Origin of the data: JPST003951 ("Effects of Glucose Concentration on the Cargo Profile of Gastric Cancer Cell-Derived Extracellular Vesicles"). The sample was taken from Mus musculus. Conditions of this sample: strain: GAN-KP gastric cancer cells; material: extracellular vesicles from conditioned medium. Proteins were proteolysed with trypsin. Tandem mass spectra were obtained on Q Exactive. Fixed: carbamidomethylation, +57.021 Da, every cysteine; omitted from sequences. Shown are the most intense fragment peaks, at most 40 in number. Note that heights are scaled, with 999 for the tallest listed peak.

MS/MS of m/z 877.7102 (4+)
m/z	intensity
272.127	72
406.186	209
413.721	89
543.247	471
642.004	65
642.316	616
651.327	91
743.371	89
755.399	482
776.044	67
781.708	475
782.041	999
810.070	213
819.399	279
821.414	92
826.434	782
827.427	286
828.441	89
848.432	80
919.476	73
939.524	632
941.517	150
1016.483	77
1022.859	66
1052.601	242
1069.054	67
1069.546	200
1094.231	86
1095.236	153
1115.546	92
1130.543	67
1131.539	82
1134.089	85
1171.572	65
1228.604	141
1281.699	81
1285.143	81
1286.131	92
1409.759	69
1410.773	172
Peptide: NISQKDIEDSIKGELSGHFEDLLLAIVHCAR
Confidence: firm
Molecular formula: C152H247N43O50S | Monoisotopic mass: 3506.7828 Da | Intensity explained: 78% | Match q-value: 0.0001 | Source protein: Annexin A3 (Anxa3, O35639) | Observed mass: 3506.812 Da | Stretches of unproven order: N1-I2, S3-S10, I11-K12, G13-L15, S16-H18, C29-R31
Fragment annotation:
272.127,y4++
406.186,y3
413.721,y7++
543.247,y4
642.316,y5
651.327,b18+++
743.371,b20+++
755.399,y6
781.708,b21+++
782.041,b21+++ 13C
819.399,b22+++
826.434,y7
827.427,b15-NH3++
919.476,y16++
939.524,y8
1052.601,y9
1069.054,y19++
1094.231,y29+++
1130.543,b10
1131.539,b10 13C
1228.604,b22++
1285.143,b23++
1409.759,y12